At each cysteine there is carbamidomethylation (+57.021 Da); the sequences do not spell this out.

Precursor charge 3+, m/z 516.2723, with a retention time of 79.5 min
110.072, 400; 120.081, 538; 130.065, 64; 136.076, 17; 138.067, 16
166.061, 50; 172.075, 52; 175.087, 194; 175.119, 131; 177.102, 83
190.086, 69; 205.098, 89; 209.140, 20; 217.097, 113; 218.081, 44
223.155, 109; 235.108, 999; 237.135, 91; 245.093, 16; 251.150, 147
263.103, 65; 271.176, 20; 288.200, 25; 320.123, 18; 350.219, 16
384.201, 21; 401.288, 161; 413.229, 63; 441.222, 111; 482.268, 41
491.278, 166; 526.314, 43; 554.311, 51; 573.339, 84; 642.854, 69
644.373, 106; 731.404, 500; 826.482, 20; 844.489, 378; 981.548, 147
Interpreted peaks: 175.12 = y1; 288.20 = y2; 401.29 = y3; 573.34 = y5; 644.37 = y6; 731.40 = y7; 844.49 = y8; 981.55 = y9; 491.28 = y9 2+; 642.85 = y12 2+; 263.10 = b2; 320.12 = b3; 271.18 = y2-NH3; 826.48 = y8-H2O; 482.27 = y9-H2O 2+; 245.09 = b2-H2O; 235.11 = a2; 177.10 = int. FG-CO; 205.10 = int. FG; 209.14 = int. VH-CO; 223.16 = int. HL-CO; 237.14 = int. VH; 251.15 = int. HL; 350.22 = int. VHL; 384.20 = int. FVH; 441.22 = int. GFVH; 110.07 = imm H; 120.08 = imm F
Proposed sequence: DFGFVHLSAGDLLR
Confidence: 0.99
Close rivals: none
Molecular formula: C71H107N19O20
Monoisotopic mass: 1545.7940 Da
Error: +0.7 ppm
Backbone bonds with an ion: 10 of 13
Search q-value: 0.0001
Source protein: UMP-CMP kinase (DPMN_073872, A0A9D4BMS1)
Position in protein: 27-40
Neutral mass: 1545.795 Da

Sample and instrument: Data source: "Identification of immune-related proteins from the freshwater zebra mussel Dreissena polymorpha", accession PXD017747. The sample derives from Dreissena polymorpha. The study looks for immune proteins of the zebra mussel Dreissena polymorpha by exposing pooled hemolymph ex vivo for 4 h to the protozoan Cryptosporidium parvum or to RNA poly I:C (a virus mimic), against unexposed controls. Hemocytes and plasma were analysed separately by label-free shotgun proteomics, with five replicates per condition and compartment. Peptides were generated by digestion with trypsin. The mass spectrometer was Q Exactive HF.